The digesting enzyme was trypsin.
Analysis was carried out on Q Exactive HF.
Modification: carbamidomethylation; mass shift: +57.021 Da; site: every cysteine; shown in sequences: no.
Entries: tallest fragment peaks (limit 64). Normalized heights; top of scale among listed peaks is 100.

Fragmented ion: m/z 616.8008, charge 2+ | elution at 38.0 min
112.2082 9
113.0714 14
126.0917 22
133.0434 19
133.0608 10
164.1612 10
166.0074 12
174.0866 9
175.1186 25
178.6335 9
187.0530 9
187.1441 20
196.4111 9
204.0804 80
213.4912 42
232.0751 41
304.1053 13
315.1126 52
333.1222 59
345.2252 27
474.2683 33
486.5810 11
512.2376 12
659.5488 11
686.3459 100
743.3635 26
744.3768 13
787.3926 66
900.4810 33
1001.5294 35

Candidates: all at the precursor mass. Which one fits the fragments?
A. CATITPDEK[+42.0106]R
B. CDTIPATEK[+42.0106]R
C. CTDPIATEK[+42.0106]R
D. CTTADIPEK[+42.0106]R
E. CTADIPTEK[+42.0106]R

Answer: A
Matches (b and y ions) = 9 for A, 3 for B, 3 for C, 3 for D and 5 for E.

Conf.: near certain
Assignments: y1 +R 175.1186, y2 +K[+42.0106] 345.2252, y3 +E 474.2683, y5 +PD 686.3459, y6 +T 787.3926, y7 +I 900.4810, y8 +T 1001.5294, b2 +CA 232.0751, b3 +T 333.1222, b3-H2O 315.1126, a1 133.0434, a2 204.0804, internal PDEK[+42.0106] 512.2376, imm. K(ac)-NH3 126.0917